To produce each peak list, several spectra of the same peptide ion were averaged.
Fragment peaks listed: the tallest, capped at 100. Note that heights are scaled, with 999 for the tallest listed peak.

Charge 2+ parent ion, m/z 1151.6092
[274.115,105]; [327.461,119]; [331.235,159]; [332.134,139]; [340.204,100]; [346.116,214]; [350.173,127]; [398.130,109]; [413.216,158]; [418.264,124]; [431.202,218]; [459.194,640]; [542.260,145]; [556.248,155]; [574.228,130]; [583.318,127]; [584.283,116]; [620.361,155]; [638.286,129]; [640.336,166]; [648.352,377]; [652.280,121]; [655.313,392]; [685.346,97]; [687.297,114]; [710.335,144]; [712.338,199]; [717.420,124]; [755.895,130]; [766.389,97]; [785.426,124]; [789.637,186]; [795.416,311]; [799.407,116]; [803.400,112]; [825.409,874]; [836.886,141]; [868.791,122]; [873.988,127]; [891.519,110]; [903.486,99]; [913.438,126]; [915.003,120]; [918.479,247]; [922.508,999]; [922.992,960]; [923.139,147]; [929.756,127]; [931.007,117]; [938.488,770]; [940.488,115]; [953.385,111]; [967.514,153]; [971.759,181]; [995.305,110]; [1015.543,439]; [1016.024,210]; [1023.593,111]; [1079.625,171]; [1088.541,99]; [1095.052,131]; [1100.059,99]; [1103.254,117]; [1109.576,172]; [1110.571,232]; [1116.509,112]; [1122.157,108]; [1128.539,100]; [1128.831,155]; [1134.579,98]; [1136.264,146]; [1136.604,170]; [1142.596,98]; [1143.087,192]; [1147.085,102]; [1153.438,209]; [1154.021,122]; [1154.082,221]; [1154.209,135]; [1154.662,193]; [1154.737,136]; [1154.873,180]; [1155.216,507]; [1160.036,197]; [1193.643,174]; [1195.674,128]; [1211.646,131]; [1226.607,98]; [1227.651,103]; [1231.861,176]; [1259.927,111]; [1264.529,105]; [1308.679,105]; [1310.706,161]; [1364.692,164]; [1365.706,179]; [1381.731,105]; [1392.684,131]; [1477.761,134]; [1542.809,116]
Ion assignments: 331.235 y3; 418.264 y4; 648.352 y6; 795.416 y7; 1193.643 y11; 1364.692 y13; 1477.761 y14; 873.988 y17++; 922.508 y18++; 1095.052 y21++; 274.115 b2; 459.194 b4; 556.248 b5; 655.313 b6; 712.338 b7; 825.409 b8; 938.488 b9; 1109.576 b11; 638.286 b6-NH3; 431.202 a4; 1142.596 parent-H2O++; 1143.087 parent-NH3++; 346.116 int. C(+57.02)GQ; 1110.571 b11 isotope; 1365.706 y13 isotope
Rank 1: IC(+57.02)GQPVGIIGNN(+0.98)GILFTESALK
Match confidence: fairly high, 95%
Other possibilities: none in contention
Calculated mass: 2301.2039 Da; Share of listed intensity explained: 39%; Residues whose order the peaks leave open: G3-Q4, G10-N11, N12-L15, T17-E18, A20-K22

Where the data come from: The sample originates from Zea mays. The fragmentation method was CID.